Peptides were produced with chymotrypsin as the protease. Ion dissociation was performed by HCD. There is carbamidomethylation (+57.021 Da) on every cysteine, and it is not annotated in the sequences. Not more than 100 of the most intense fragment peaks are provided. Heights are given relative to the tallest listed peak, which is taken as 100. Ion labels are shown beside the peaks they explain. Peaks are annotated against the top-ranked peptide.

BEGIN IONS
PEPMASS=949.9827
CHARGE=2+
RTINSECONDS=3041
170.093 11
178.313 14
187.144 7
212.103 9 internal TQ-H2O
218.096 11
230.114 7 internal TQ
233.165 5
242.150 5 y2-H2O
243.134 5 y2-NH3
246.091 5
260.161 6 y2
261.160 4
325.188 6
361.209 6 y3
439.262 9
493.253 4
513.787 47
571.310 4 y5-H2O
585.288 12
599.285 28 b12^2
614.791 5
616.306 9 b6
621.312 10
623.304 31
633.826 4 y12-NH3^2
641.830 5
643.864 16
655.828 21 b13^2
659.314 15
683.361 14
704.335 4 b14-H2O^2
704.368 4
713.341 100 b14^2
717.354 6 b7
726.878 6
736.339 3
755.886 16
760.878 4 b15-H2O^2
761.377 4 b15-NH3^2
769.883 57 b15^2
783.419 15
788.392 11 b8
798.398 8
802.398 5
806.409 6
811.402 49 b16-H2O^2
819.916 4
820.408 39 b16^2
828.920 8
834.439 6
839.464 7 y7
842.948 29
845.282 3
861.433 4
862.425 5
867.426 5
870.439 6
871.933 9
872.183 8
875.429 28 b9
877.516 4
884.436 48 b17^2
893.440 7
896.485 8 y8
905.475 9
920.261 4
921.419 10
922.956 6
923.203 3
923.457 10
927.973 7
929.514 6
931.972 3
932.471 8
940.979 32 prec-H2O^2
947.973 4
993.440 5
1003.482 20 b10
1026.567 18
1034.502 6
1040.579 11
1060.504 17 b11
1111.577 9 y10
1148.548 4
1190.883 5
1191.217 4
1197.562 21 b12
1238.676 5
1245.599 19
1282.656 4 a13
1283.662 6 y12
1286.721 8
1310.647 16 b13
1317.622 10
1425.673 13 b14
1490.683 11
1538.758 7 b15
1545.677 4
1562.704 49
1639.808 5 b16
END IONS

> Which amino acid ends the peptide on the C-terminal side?
That is leucine or isoleucine (L/I).

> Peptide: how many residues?
It contains 18 residues.

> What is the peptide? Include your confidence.
TRGATETASQGHLDLTQL (very high, 99%)

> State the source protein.
Collagen alpha-1(XV) chain (COL15A1, P39059), residues 29 to 46.

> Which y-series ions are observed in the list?
y2, y3, y7, y8, y10 and y12.

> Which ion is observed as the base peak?
Identity of m/z 713.341: b14^2 - the first 14 residues (TRGATETASQGHLD), charge 2+.